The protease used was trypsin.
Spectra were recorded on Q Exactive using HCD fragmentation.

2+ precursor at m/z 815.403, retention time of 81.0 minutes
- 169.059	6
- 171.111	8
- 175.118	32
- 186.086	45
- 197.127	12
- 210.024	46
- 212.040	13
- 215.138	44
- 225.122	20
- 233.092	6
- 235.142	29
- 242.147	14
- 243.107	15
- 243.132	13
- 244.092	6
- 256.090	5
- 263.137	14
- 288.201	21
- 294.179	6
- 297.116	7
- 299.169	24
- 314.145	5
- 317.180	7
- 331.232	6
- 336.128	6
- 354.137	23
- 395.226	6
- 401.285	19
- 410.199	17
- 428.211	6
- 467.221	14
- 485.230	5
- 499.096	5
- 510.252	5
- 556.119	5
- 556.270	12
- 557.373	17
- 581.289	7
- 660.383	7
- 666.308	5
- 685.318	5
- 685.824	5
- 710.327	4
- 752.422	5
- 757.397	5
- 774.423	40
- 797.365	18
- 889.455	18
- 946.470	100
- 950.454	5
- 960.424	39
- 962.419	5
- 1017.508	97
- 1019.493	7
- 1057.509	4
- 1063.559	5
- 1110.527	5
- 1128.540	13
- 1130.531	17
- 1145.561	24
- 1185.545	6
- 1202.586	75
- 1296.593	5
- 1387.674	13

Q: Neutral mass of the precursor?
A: 1628.791 Da, found by subtracting 1.00728 from the m/z and multiplying the difference by 2.

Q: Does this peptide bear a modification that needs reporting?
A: No, none.

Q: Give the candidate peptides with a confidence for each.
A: ELGQGQAGDNCGVLLR
Confidence: very strong

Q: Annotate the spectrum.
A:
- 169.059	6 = unknown
- 171.111	8 = int. LG
- 175.118	32 = y1
- 186.086	45 = int. GQ
- 197.127	12 = unknown
- 210.024	46 = unknown
- 212.040	13 = unknown
- 215.138	44 = a2
- 225.122	20 = b2-H2O
- 233.092	6 = unknown
- 235.142	29 = unknown
- 242.147	14 = unknown
- 243.107	15 = int. GQG
- 243.132	13 = b2
- 244.092	6 = int. AGD
- 256.090	5 = unknown
- 263.137	14 = unknown
- 288.201	21 = y2
- 294.179	6 = unknown
- 297.116	7 = unknown
- 299.169	24 = int. LGQ
- 314.145	5 = int. QGQ
- 317.180	7 = unknown
- 331.232	6 = unknown
- 336.128	6 = unknown
- 354.137	23 = unknown
- 395.226	6 = unknown
- 401.285	19 = y3
- 410.199	17 = b4-H2O
- 428.211	6 = b4
- 467.221	14 = b5-H2O
- 485.230	5 = b5
- 499.096	5 = unknown
- 510.252	5 = unknown
- 556.119	5 = unknown
- 556.270	12 = unknown
- 557.373	17 = y5
- 581.289	7 = unknown
- 660.383	7 = y6
- 666.308	5 = unknown
- 685.318	5 = unknown
- 685.824	5 = y14-NH3 2+
- 710.327	4 = unknown
- 752.422	5 = unknown
- 757.397	5 = y7-NH3
- 774.423	40 = y7
- 797.365	18 = unknown
- 889.455	18 = y8
- 946.470	100 = y9
- 950.454	5 = unknown
- 960.424	39 = unknown
- 962.419	5 = unknown
- 1017.508	97 = y10
- 1019.493	7 = unknown
- 1057.509	4 = unknown
- 1063.559	5 = unknown
- 1110.527	5 = unknown
- 1128.540	13 = y11-NH3
- 1130.531	17 = unknown
- 1145.561	24 = y11
- 1185.545	6 = unknown
- 1202.586	75 = y12
- 1296.593	5 = unknown
- 1387.674	13 = y14

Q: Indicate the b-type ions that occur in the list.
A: b2, b4 and b5.

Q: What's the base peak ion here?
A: The peak at m/z 946.470 comes from y9, that is, the last 9 residues (GDNCGVLLR), charge 1+.

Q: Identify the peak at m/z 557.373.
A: Peak at m/z 557.373, assigned y5: the last 5 residues (GVLLR), charge 1+.